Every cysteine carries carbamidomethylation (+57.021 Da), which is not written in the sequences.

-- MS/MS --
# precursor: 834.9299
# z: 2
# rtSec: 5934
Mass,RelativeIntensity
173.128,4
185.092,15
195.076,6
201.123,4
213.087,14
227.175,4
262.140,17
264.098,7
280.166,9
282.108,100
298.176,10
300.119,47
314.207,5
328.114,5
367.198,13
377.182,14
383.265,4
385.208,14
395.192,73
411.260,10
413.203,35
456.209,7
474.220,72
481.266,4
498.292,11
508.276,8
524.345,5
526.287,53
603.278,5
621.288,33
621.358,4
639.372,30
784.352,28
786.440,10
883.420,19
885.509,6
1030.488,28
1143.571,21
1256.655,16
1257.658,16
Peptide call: DPSIILFVYFPDDK (very strong)
Error: +0.3 ppm; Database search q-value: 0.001; Source protein: Lipocalin/cytosolic fatty-acid binding domain-containing protein (LOC100050100, A0A9L0RPN5); Location: 124-137; Species: Equus caballus; Measured neutral mass: 1667.845 Da; Residues whose order the peaks leave open: D1-P2, P11-D12, D13-K14
Ions assigned:
mz,ion
262.14,y2+
474.22,y4+
621.29,y5+
784.35,y6+
883.42,y7+
1030.49,y8+
1143.57,y9+
1256.66,y10+
213.09,b2+
300.12,b3+
413.20,b4+
526.29,b5+
639.37,b6+
786.44,b7+
885.51,b8+
456.21,y4-H2O+
603.28,y5-H2O+
195.08,b2-H2O+
282.11,b3-H2O+
395.19,b4-H2O+
508.28,b5-H2O+
621.36,b6-H2O+
185.09,a2+
385.21,a4+
498.29,a5+
173.13,internal SI-CO
201.12,internal SI
227.18,internal II
280.17,internal PSI-H2O
298.18,internal PSI
314.21,internal SII
328.11,internal PDD
411.26,internal PSII
524.35,internal PSIIL
1257.66,y10+ 13C

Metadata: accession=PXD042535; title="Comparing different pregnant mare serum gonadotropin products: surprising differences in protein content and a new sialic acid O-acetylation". The sample was taken from Equus caballus. Experimental condition: material: pregnant mare serum gonadotropin product; product: company C. Cleaved with trypsin. Data acquired on Q Exactive.